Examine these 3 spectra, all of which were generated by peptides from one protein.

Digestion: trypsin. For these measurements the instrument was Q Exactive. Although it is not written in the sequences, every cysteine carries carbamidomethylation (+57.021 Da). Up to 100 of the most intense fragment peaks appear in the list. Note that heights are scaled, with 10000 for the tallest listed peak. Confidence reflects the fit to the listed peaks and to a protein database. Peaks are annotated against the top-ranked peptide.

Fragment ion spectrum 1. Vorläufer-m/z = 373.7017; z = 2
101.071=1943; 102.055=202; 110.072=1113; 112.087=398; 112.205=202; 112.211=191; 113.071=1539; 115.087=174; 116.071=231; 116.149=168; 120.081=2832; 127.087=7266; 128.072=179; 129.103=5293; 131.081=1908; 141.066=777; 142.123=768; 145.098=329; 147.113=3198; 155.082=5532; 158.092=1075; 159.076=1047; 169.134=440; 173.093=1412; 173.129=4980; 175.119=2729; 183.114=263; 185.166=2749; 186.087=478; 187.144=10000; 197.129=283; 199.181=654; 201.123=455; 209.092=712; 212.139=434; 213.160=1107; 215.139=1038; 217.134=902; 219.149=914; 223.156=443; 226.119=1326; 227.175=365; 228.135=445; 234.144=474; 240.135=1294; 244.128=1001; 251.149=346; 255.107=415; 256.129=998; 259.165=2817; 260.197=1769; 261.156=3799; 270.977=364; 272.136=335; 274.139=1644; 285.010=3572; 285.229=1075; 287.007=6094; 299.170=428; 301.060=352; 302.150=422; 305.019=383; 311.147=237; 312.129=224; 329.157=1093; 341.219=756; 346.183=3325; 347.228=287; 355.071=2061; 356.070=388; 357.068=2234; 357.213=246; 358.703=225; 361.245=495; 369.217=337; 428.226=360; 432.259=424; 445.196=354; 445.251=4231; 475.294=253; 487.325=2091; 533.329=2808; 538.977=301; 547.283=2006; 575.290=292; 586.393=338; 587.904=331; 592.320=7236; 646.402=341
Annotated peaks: 175.119 [y1 +R], 346.183 [y3 +GN], 445.251 [y4 +V], 592.320 [y5 +F], 155.082 [b2 +GP], 302.150 [b3 +F], 158.092 [y1-NH3], 272.136 [y2-NH3], 329.157 [y3-NH3], 428.226 [y4-NH3], 575.290 [y5-NH3], 127.087 [a2], 112.087 [immonium R-NH3], 120.081 [immonium F]
Peptide call: GPFVGNR
Estimated confidence: good

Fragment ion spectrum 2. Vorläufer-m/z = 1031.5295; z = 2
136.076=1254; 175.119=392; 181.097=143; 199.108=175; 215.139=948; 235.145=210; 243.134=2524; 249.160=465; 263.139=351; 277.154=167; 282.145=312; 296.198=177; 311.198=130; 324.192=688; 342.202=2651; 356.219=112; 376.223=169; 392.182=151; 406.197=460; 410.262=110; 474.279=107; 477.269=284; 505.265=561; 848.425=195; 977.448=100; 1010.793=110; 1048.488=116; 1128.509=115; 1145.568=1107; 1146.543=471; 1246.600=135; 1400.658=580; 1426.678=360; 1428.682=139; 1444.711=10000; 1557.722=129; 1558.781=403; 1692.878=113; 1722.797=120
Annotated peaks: 175.119 [y1 +R], 474.279 [y3 +LW], 848.425 [y7], 1048.488 [y9 +AE], 1145.568 [y10 +P], 1246.600 [y11 +T], 1444.711 [y13 +PT], 243.134 [b2 +EL], 342.202 [b3 +V], 505.265 [b4 +Y], 1426.678 [y13-H2O], 324.192 [b3-H2O], 215.139 [a2], 477.269 [a4], 181.097 [internal PT-H2O], 199.108 [internal PT], 235.145 [internal VY-CO], 249.160 [internal YI-CO], 263.139 [internal VY], 277.154 [internal YI], 376.223 [internal LVY], 136.076 [immonium Y]
Peptide call: ELVYIPTTPAETSGELWR
Estimated confidence: firm

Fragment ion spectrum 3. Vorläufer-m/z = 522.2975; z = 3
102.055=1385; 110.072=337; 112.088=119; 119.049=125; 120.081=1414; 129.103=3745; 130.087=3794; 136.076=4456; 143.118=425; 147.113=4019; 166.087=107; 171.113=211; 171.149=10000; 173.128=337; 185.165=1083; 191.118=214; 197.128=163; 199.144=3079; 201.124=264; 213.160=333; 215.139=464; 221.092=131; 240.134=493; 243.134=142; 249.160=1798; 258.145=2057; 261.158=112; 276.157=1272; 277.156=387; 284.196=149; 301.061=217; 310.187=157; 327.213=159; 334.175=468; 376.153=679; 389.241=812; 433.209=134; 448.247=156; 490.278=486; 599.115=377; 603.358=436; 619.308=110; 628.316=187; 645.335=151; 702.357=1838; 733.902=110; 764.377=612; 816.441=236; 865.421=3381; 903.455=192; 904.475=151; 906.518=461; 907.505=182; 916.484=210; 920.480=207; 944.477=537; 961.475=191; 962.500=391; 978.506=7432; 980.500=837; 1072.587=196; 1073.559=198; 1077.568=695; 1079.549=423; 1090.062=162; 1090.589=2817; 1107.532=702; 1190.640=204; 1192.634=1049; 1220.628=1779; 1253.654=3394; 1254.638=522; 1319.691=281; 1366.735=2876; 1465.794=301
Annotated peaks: 147.113 [y1 +K], 276.157 [y2 +E], 389.241 [y3 +L], 764.377 [y6 +PYD], 920.480 [y7 +R], 1090.589 [y9 +GI], 1253.654 [y10 +Y], 1366.735 [y11 +L], 1465.794 [y12 +V], 199.144 [b2 +VV], 129.103 [y1-H2O], 130.087 [y1-NH3], 258.145 [y2-H2O], 903.455 [y7-NH3], 1072.587 [y9-H2O], 1073.559 [y9-NH3], 171.149 [a2], 143.118 [internal GI-CO], 171.113 [internal GI], 185.165 [internal VL-CO], 213.160 [internal VL], 215.139 [internal LE-CO], 221.092 [internal YG], 243.134 [internal LE], 249.160 [internal LY-CO], 277.156 [internal LY], 327.213 [internal GIR], 334.175 [internal LYG], 376.153 [internal PYD], 490.278 [internal YGIR], 102.055 [immonium E], 112.088 [immonium R-NH3], 136.076 [immonium Y]
Peptide call: VVLYGIRPYDLEK
Estimated confidence: firm

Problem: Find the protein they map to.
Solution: Probable endolytic peptidoglycan transglycosylase RlpA (rlpA, S5ZQS7, Treponema pedis).

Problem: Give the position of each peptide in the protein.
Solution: GPFVGNR (86-92), ELVYIPTTPAETSGELWR (243-260), VVLYGIRPYDLEK (297-309).

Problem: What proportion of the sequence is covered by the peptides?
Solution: They cover 38 of 329 residues (12%).